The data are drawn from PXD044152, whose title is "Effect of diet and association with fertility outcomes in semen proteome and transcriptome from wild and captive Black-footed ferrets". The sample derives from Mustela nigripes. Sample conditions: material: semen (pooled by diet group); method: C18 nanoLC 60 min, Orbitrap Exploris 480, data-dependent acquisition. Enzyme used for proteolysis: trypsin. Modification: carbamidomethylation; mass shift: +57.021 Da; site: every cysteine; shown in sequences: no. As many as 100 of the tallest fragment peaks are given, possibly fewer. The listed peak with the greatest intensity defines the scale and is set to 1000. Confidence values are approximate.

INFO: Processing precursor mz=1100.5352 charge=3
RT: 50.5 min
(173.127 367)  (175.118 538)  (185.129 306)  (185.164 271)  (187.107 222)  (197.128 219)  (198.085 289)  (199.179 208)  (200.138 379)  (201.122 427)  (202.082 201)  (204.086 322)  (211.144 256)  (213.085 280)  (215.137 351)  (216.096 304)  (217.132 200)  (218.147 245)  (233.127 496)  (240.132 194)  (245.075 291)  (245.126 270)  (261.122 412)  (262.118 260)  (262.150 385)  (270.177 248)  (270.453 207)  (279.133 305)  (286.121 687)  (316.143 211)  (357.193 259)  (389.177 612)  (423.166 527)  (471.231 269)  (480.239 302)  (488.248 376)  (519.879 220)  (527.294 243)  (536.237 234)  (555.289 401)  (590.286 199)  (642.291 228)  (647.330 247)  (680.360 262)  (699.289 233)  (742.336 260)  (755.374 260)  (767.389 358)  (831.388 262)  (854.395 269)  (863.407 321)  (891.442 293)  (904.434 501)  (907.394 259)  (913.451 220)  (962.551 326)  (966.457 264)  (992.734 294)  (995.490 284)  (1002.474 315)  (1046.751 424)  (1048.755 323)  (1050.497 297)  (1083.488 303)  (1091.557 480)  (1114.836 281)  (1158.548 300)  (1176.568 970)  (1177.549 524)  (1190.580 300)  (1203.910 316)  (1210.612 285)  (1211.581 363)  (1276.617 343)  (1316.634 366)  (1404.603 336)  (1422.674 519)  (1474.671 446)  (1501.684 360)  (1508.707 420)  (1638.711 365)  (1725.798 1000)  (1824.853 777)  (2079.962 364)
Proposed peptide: GPMVGILAYTEDEVVSTDFVGNTHSSIFDAK [probable]
Molecular formula: C146H223N35O50S
Monoisotopic mass: 3298.5704 Da
Mass error: +4.1 ppm
Matched intensity: 29%
Backbone bonds with an ion: 10 of 30
Protein match: Glyceraldehyde-3-phosphate dehydrogenase (GAPDHS, A0A8U0RYL2)
Observed mass: 3298.584 Da
Residues whose order the peaks leave open: G1-M3, V4-I6, L7-V14, S16-D18, F19-V20, G21-H24, S26-I27, F28-D29, A30-K31
Fragment ions: 1725.798 y16, 1176.568 y11, 1824.853 y17, 286.121 b3, 1422.674 y13, 904.434 y17-NH3²⁺, 201.122 y2-NH3, 555.289 b6, 200.138 y2-H2O, 767.389 y7, 863.407 y16²⁺, 480.239 y4, 1158.548 y11-H2O, 854.395 y16-H2O²⁺, 680.360 y6, 270.177 int. VGI, 218.147 y2, 527.294 a6, 316.143 y3-NH3